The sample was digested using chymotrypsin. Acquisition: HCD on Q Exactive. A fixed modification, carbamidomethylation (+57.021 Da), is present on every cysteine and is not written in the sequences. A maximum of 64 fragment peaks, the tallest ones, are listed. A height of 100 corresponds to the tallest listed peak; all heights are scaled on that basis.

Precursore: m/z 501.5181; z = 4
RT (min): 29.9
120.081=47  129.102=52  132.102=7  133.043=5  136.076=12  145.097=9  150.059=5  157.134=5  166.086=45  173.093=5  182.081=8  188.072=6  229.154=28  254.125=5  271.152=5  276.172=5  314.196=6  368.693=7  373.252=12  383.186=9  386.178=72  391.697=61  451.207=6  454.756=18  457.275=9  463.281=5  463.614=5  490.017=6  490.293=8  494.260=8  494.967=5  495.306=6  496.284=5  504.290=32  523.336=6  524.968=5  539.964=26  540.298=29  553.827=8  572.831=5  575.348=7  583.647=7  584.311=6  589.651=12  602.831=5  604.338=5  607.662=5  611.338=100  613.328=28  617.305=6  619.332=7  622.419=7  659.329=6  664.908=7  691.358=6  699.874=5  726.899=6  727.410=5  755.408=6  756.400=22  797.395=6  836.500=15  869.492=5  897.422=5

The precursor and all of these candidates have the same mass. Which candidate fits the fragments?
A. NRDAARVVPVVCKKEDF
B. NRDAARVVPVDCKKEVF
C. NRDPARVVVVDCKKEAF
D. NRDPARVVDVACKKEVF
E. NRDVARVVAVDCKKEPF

NRDPARVVVVDCKKEAF, candidate C. For the b and y ions, the match counts are 5 for A, 5 for B, 15 for C, 6 for D and 5 for E.

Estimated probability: 99%
Peak annotations:
166.086 → y1
494.260 → y4
391.697 → y6^2
897.422 → y7
539.964 → y14^3
271.152 → b2
386.178 → b3
454.756 → b8^2
504.290 → b9^2
553.827 → b10^2
611.338 → b11^2
691.358 → b12^2
755.408 → b13^2
589.651 → b15^3
613.328 → b16^3
604.338 → y5-18
383.186 → y6-17^2
254.125 → b2-17
602.831 → b11-17^2
457.275 → int. KKEA
523.336 → int. PARVV
120.081 → imm F
133.043 → imm C(cam)
540.298 → y14^3 M+1